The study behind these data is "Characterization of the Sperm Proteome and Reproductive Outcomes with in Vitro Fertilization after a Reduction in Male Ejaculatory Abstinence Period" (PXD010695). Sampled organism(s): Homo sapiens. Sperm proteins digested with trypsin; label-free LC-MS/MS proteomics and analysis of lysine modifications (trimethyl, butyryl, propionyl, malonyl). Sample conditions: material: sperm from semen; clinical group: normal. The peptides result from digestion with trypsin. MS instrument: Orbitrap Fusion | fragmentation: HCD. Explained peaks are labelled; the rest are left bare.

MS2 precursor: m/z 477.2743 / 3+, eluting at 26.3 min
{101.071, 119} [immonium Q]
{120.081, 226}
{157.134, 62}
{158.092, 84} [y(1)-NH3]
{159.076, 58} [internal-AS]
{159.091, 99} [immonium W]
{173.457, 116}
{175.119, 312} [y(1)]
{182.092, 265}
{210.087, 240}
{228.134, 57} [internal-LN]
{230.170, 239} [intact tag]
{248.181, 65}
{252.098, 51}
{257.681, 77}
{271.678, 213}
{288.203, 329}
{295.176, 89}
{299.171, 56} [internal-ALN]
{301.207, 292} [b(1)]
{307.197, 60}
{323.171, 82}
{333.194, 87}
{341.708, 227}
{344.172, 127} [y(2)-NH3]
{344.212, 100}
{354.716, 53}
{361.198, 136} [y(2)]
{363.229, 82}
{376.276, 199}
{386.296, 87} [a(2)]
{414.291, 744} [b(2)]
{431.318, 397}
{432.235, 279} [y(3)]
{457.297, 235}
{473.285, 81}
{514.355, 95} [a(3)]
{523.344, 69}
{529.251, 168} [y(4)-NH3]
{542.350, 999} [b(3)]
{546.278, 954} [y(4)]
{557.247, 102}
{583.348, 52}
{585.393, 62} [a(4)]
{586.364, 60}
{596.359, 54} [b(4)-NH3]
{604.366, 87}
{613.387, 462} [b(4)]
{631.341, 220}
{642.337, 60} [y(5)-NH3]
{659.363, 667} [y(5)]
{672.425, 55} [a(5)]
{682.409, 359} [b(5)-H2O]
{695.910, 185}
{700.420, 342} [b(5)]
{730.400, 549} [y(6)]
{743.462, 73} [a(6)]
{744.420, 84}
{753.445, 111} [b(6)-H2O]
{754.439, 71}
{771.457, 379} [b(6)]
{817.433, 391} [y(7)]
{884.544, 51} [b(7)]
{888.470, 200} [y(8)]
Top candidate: [TMT6plex]-ALQASALNAWR, 99%
Modified residues: a TMT 6/10/11-plex tag on the N-terminus | Elemental formula: C61[13C]4H105N18[15N]O17 | Bonds covered: 10 of 10 | Protein: Fructose-bisphosphate aldolase C (ALDOC, P09972) | Species: Homo sapiens | Observed mass: 1428.801 Da